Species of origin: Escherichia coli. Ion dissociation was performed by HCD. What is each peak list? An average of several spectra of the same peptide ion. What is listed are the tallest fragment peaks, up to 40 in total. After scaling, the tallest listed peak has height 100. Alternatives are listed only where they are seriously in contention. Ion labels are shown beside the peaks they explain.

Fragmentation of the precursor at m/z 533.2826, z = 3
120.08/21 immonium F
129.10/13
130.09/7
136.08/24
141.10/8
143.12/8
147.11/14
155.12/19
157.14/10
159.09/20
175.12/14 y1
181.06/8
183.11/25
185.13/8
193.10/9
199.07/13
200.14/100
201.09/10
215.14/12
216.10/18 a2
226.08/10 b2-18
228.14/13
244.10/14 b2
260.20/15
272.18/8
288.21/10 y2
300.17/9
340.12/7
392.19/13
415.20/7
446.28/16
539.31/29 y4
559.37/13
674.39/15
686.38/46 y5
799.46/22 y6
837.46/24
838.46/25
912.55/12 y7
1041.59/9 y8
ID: NEEALELLFGH[Carbamidomethyl]LR
Assignment confidence: near certain
Close rivals: nothing close
Elemental formula: C71H112N20O22; Theoretical neutral mass: 1596.8260 Da; Bond coverage: 8 of 12; Protein: Chaperedoxin (cnoX, P77395); Location: 232-244; Taxon: Escherichia coli